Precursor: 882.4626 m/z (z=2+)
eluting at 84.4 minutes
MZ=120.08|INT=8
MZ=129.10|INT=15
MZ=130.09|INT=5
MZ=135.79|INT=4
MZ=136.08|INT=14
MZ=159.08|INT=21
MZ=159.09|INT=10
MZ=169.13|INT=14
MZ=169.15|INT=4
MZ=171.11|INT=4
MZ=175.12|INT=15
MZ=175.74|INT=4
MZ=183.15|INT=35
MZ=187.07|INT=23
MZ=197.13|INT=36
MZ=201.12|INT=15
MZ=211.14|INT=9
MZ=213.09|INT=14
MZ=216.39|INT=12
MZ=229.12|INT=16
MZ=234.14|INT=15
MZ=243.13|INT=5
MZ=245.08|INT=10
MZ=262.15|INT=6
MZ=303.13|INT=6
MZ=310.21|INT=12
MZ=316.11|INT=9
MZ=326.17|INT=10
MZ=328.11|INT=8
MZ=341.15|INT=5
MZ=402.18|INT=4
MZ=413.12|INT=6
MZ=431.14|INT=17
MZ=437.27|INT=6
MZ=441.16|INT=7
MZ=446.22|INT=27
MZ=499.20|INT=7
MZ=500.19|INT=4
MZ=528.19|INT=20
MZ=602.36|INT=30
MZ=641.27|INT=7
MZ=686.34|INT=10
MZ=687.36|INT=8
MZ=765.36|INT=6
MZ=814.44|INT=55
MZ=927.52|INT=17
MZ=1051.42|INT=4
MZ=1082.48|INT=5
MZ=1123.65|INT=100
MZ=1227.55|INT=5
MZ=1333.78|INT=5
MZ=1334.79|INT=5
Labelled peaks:
* 175.12 = y1+ +R
* 262.15 = y2+ +S
* 602.36 = y5+ +QVI
* 814.44 = y7+ +PD
* 927.52 = y8+ +I
* 1123.65 = y10+ +PV
* 1333.78 = y12+ +PI
* 187.07 = b2+ +DA
* 316.11 = b3+ +E
* 431.14 = b4+ +D
* 528.19 = b5+ +P
* 641.27 = b6+ +I
* 413.12 = b4-H2O+
* 159.08 = a2+
* 169.13 = int PV-CO
* 183.15 = int PI-CO
* 197.13 = int PV
* 201.12 = int IS
* 211.14 = int PI
* 213.09 = int DP
* 245.08 = int ED
* 310.21 = int IPV
* 326.17 = int DPI
* 341.15 = int PDQ
* 1334.79 = y12+ M+1
Possible sequences:
* DAEDPIPVIPDQVISR: 99%
Calculated monoisotopic mass: 1762.9101 Da
Bond coverage: 10 of 15
Source protein: Protein transport protein sec24 (sec24, Q4WLP1)
Residues: 228-243
Species: Aspergillus fumigatus
Neutral mass: 1762.911 Da
Order taken from the database: D1-A2, P7-V8, P10-D11, Q12-I14

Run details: The sample was sourced from Aspergillus fumigatus CEA10. Sample conditions: strain: CEA10; extract: SDS buffer extract. Enzyme: trypsin. Measured on Q Exactive HF.